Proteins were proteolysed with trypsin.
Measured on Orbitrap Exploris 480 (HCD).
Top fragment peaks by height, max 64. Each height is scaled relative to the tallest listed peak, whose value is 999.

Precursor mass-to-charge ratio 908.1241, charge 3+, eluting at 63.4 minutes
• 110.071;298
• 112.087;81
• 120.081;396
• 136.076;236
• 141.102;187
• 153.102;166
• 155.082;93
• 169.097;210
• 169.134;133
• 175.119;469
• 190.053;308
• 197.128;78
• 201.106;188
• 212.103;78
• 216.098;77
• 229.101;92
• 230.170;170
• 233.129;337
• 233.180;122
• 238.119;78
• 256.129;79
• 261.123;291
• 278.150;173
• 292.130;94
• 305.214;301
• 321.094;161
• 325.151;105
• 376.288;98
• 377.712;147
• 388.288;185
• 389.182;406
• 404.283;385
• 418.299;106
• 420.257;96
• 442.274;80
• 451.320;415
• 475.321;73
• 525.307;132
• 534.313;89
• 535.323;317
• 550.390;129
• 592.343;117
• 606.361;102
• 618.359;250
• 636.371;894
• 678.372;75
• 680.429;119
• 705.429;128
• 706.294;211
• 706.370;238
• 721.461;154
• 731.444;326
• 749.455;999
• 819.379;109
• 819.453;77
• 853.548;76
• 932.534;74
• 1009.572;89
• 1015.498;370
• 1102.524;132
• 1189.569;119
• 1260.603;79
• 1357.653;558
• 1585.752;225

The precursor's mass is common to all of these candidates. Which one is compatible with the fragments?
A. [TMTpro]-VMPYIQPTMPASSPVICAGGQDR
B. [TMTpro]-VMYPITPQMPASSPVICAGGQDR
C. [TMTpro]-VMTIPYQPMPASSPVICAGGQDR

The answer is C.

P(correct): 99%
Assignments: 112.087 -> immonium R-17 | 136.076 -> immonium Y | 141.102 -> internal PA-28 | 169.097 -> internal PA | 169.134 -> internal PV-28 | 175.119 -> y1 | 197.128 -> internal PV | 201.106 -> internal PM-28 | 229.101 -> internal PM | 233.129 -> internal PY-28 | 238.119 -> y4^2 | 256.129 -> internal PAS | 261.123 -> internal PY | 292.130 -> internal YQ | 305.214 -> intact tag | 376.288 -> a1 | 389.182 -> internal PYQ | 404.283 -> b1 | 535.323 -> b2 | 618.359 -> b3-18 | 636.371 -> b3 | 706.294 -> y7 | 721.461 -> a4 | 731.444 -> b4-18 | 749.455 -> b4 | 819.379 -> y8 | 1009.572 -> b6 | 1015.498 -> y10 | 1102.524 -> y11 | 1189.569 -> y12 | 1260.603 -> y13 | 1357.653 -> y14 | 1585.752 -> y16